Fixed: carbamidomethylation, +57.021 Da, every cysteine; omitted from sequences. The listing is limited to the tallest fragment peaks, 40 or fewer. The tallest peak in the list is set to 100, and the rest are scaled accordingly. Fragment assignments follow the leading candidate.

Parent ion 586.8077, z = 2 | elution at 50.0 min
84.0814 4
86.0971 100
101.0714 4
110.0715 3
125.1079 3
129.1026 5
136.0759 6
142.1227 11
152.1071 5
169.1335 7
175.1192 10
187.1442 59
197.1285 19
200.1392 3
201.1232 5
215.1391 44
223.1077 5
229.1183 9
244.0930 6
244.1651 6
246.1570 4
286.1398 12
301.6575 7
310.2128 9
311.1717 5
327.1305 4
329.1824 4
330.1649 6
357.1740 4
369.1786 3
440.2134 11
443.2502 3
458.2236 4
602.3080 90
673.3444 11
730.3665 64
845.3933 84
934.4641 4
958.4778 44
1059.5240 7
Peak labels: none made
Potential peptides: none found

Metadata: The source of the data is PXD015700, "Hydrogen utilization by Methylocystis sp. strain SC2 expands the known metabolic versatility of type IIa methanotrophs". Sample source (organism): Methylocystis hydrogenophila. Proteolysis: trypsin. The measurements were made on Q Exactive.